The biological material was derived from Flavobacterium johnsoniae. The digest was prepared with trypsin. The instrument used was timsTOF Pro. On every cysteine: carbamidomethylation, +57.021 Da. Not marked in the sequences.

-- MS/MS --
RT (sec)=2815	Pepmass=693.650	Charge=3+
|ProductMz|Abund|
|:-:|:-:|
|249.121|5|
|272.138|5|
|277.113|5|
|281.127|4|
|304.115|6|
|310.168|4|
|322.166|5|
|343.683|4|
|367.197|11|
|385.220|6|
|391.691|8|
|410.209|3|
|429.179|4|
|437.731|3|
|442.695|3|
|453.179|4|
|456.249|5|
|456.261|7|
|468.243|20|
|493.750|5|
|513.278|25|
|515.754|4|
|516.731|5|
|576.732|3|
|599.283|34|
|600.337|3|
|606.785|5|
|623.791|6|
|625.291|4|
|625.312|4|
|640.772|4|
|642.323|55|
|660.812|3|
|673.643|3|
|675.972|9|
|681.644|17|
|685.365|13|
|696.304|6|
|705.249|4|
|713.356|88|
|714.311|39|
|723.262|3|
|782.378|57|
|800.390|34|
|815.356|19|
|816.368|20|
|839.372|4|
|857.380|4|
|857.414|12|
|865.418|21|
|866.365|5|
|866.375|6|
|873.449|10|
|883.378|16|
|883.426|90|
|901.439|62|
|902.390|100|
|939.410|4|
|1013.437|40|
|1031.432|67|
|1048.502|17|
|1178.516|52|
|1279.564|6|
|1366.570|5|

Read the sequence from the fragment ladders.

Precursor m/z 693.650, charge 3+, neutral mass 2077.928 Da.

y series, C-terminal residue first, counted from water plus a proton (19.018):
y? 367.197: +348.179 = an unresolved gap
y? 468.243: +101.046 = T
y? 599.283: +131.040 = M
y? 714.311: +115.028 = D
y? 815.356: +101.045 = T
y? 902.390: +87.034 = S
y? 1031.432: +129.042 = E
y? 1178.516: +147.084 = F
y? 1279.564: +101.048 = T
Subtracting the last y ion from MH+: 799.37 = an unresolved gap

With a proton (1.007) as the starting point, the b ladder from the N-terminus reads:
b? 385.220: +384.213 = an unresolved gap
b? 456.261: +71.041 = A
b? 513.278: +57.017 = G
b? 642.323: +129.045 = E
b? 713.356: +71.033 = A
b? 800.390: +87.034 = S
b? 901.439: +101.049 = T
b? 1048.502: +147.063 = F

Result: (384.213 Da)AGEASTFESTDMT(348.179 Da), incomplete where a mass is shown.

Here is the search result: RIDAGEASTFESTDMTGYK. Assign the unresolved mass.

384.213 Da is RID, whose residues add up to 384.212.
348.179 Da is GYK, whose residues add up to 348.180.
Peptide mass: 2077.926 Da (calculated).

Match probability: 99%
Interpreted peaks:
367.20,y(3)
468.24,y(4)
599.28,y(5)
714.31,y(6)
815.36,y(7)
902.39,y(8)
1031.43,y(9)
1178.52,y(10)
1279.56,y(11)
1366.57,y(12)
385.22,b(3)
456.26,b(4)
513.28,b(5)
642.32,b(6)
713.36,b(7)
800.39,b(8)
901.44,b(9)
1048.50,b(10)
696.30,y(6)-H2O
442.70,y(8)-H2O^2
1013.44,y(9)-H2O
625.29,b(6)-NH3
782.38,b(8)-H2O
391.69,b(8)-H2O^2
883.43,b(9)-H2O
515.75,b(10)-H2O^2
623.79,b(12)-H2O^2
685.37,a(7)
249.12,int(TF)
304.12,int(STD)
453.18,int(MTGY)